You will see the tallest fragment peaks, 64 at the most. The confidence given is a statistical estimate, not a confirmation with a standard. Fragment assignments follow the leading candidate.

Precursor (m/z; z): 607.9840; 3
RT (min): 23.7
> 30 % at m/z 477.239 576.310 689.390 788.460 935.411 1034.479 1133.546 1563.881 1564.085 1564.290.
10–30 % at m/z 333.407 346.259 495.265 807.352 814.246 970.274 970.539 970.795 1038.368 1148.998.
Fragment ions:
mz,ion
477.239,y5
576.310,y6 +V
689.390,y7 +L
788.460,y8 +V
807.352,b7
935.411,b8 +Q
1034.479,b9 +V
1133.546,b10 +V
Candidate: M[Oxidation]SKSEIDQVVLVGGSTR
Estimated confidence: 90%
Not ruled out: none in contention
Molecular formula: C75H132N22O28S
Mass error: -0.0 ppm
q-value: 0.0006
Order not shown by the fragments: M1-D7, G13-R17

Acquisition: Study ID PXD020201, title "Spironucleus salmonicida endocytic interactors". Organism(s): Spironucleus salmonicida. Experimental condition: extract: native anti-HA co-immunoprecipitation eluate. Digestion enzyme: trypsin. Spectra were acquired on Orbitrap Fusion Lumos.